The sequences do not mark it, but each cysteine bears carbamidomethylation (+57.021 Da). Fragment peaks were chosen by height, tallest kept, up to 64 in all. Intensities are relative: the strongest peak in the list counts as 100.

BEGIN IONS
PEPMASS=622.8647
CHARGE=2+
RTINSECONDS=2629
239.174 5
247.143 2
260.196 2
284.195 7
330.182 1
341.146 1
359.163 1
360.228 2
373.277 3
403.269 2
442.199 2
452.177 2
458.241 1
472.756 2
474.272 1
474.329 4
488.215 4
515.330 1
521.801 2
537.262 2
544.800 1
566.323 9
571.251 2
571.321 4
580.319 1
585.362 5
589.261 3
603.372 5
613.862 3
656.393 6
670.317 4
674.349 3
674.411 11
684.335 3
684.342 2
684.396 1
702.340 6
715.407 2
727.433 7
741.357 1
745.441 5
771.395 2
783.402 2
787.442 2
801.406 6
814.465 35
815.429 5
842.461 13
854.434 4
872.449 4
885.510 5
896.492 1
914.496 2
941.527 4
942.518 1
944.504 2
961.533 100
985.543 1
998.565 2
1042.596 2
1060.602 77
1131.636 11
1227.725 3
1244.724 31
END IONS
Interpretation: IAVFS(-18.01)AAETLLK
Assignment confidence: 85%
PTMs: dehydration on S5; Calculated monoisotopic mass: 1243.7176 Da; Precursor error: -2.2 ppm; Intensity explained: 77%; Protein: Alanine dehydrogenase (CCNA_03689, A0A0H3CC84); Taxon: Caulobacter vibrioides; Precursor neutral mass: 1243.715 Da; Order not shown by the fragments: L11-K12
Assigned peaks: 247.143 internal VF | 260.196 y2 | 284.195 b3 | 341.146 internal S(-18.01)AAE | 373.277 y3 | 472.756 y9-NH3(2+) | 474.329 y4 | 521.801 y10-H2O(2+) | 566.323 y11(2+) | 571.321 b6 | 585.362 y5-H2O | 603.372 y5 | 613.862 precursor-H2O(2+) | 656.393 y6-H2O | 674.411 y6 | 727.433 y7-H2O | 745.441 y7 | 771.395 b8 | 814.465 y8 | 854.434 b9-H2O | 872.449 b9 | 944.504 y9-NH3 | 961.533 y9 | 985.543 b10 | 1042.596 y10-H2O | 1060.602 y10 | 1131.636 y11 | 1244.724 precursor

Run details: The sample was taken from Caulobacter vibrioides NA1000. Sample conditions: strain: NA1000; material: whole cells. Protease used: trypsin. Source instrument: timsTOF Pro.